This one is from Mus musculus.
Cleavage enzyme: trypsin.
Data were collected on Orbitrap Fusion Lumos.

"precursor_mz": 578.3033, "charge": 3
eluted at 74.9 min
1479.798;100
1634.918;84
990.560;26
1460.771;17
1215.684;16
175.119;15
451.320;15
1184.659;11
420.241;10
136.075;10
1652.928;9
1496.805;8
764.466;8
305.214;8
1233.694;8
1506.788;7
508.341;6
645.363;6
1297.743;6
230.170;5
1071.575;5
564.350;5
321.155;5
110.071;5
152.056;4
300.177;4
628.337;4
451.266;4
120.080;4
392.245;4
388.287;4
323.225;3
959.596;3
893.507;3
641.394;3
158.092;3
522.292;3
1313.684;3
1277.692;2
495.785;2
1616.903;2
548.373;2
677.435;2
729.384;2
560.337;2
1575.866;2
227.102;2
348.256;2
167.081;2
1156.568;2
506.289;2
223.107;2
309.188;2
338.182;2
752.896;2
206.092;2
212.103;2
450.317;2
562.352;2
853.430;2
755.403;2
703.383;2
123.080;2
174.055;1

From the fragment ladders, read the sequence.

Taking the precursor at m/z 578.3033 with its charge of 3+, we get a neutral mass of 1731.888 Da.

y series, read from the C-terminus, starting from water plus a proton (19.018):
y1 175.119: +156.101 = R
y2 338.182: +163.063 = Y
y3 451.266: +113.084 = L/I
y4 564.350: +113.084 = L/I
y5 677.435: +113.085 = L/I
y6 764.466: +87.031 = S
y7 893.507: +129.041 = E
y8 990.560: +97.053 = P
Whole peptide (MH+) minus the last y ion: 742.34 = an unresolved gap

These singly charged ions give only part of the sequence: <742.34>PESLLLYR. L = Leu or Ile.

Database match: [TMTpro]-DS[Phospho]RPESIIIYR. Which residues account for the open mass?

[TMTpro]-DS[Phospho]R weighs 742.334, for the gap of 742.34.
Total: 1731.888 Da calculated, 1731.888 Da from the precursor.

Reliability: 0.99
Peaks accounted for:
y8: 990.56
y10-H3PO4: 1215.68
y1: 175.12
b8-H3PO4: 1184.66
b1: 420.24
Y immonium: 136.08
y6: 764.47
cleaved tag: 305.21
b3-H3PO4: 645.36
b9-H3PO4: 1297.74
b7-H3PO4: 1071.58
y4: 564.35
y2-NH3: 321.16
y3: 451.27
a1: 392.25
y7: 893.51
y1-NH3: 158.09
y8++: 495.79
y5: 677.44
y2: 338.18